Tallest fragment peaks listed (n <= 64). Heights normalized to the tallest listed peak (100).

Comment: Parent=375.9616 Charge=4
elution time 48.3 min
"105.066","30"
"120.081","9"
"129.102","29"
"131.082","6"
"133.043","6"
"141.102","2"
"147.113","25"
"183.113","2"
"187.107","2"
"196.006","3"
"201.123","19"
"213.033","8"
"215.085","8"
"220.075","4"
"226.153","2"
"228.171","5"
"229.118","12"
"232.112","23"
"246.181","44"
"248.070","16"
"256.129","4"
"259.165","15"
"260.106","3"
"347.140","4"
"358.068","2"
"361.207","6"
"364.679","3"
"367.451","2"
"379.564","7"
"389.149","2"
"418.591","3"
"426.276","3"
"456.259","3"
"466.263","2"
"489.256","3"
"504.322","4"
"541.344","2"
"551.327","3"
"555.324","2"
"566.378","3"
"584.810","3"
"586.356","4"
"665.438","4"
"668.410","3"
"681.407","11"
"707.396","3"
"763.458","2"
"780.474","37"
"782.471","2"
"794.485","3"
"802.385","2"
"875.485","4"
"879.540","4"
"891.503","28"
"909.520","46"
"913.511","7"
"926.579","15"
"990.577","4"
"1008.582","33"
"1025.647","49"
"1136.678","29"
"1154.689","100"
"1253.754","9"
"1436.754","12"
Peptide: SC[Carbamidomethyl]VEVARLPKDVK
Confidence: 0.99
PTMs: carbamidomethylation on C2
Monoisotopic mass: 1499.8130 Da
Precursor error: +2.9 ppm
Share of listed intensity explained: 56%
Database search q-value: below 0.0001
Observed mass: 1499.817 Da
Order not fixed by the main ion series: A6-R7, P9-K10
Fragment matches:
"105.066","30" none
"120.081","9" none
"129.102","29" y1-H2O
"131.082","6" none
"133.043","6" imm(C(cam))
"141.102","2" none
"147.113","25" y1
"183.113","2" none
"187.107","2" none
"196.006","3" none
"201.123","19" internal VE-CO
"213.033","8" none
"215.085","8" none
"220.075","4" a2
"226.153","2" internal PK
"228.171","5" y2-H2O
"229.118","12" internal VE
"232.112","23" internal C[Carbamidomethyl]V-CO
"246.181","44" y2
"248.070","16" b2
"256.129","4" none
"259.165","15" none
"260.106","3" internal C[Carbamidomethyl]V
"347.140","4" b3
"358.068","2" none
"361.207","6" y3
"364.679","3" none
"367.451","2" none
"379.564","7" none
"389.149","2" internal C[Carbamidomethyl]VE
"418.591","3" y11+++
"426.276","3" none
"456.259","3" internal EVAR
"466.263","2" none
"489.256","3" none
"504.322","4" y9-H2O++
"541.344","2" none
"551.327","3" none
"555.324","2" none
"566.378","3" none
"584.810","3" none
"586.356","4" y5
"665.438","4" none
"668.410","3" none
"681.407","11" none
"707.396","3" y12++
"763.458","2" none
"780.474","37" none
"782.471","2" none
"794.485","3" none
"802.385","2" b7
"875.485","4" none
"879.540","4" none
"891.503","28" none
"909.520","46" none
"913.511","7" none
"926.579","15" y8
"990.577","4" none
"1008.582","33" none
"1025.647","49" y9
"1136.678","29" y10-H2O
"1154.689","100" y10
"1253.754","9" y11
"1436.754","12" none

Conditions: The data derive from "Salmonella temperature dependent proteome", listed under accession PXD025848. The biological material was derived from Salmonella enterica subsp. enterica serovar Typhimurium str. 14028S. Recorded for this sample: strain: 14028s (NCTC 12023); genotype: wild type; material: whole cell lysate; treatment: growth temperature 20 °C; medium: LB medium. Digestion protease: trypsin. The instrument used was Q Exactive.